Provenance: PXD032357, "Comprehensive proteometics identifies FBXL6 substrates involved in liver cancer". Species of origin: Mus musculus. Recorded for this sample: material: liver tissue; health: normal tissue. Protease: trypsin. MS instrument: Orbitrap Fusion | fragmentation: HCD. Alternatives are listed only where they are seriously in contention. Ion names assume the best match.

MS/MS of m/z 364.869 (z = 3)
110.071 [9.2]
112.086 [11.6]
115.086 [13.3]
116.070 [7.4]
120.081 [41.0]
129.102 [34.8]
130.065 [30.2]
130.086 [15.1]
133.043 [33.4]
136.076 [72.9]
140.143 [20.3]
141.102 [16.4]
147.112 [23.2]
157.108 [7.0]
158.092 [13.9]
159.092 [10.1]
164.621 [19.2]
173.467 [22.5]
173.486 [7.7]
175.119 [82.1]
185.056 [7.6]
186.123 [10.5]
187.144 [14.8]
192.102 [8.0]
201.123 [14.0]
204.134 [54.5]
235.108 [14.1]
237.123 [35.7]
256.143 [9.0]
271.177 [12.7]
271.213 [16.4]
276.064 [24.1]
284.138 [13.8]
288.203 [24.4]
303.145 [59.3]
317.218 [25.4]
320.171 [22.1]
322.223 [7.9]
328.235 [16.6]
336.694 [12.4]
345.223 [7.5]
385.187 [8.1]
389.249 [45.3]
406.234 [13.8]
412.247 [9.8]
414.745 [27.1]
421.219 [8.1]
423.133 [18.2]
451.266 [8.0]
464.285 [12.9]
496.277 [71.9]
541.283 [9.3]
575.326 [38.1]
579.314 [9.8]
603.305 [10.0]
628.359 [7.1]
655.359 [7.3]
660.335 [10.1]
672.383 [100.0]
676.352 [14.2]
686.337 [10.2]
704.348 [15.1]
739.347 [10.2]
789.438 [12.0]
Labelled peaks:
- 175.119: y(1) +R
- 288.203: y(2) +I
- 389.249: y(3) +T
- 575.326: y(4) +W
- 672.383: y(5) +P
- 336.694: y(5)²⁺
- 414.745: y(6)²⁺ +R
- 496.277: y(7)²⁺ +Y
- 421.219: b(3) +TYR
- 704.348: b(5) +PW
- 157.108: y(1)-H2O
- 158.092: y(1)-NH3
- 271.177: y(2)-NH3
- 186.123: y(3)-H2O²⁺
- 655.359: y(5)-NH3
- 406.234: y(6)-NH3²⁺
- 686.337: b(5)-H2O
- 237.123: a(2)
- 676.352: a(5)
- 256.143: int PW-CO
- 284.138: int PW
- 320.171: int YR
- 385.187: int PWT
- 603.305: int YRPW
- 112.086: immonium R-NH3
- 136.076: immonium Y
- 159.092: immonium W
Sequence: TYRPWTIR, probability 99%
Elemental formula: C51H77N15O12 | Intensity explained: 51% | Backbone bonds with an ion: 7 of 7 | Protein: Methylmalonyl-CoA mutase, mitochondrial (Mmut, P16332) | Measured neutral mass: 1091.585 Da | Cleavage: one end was not made by the enzyme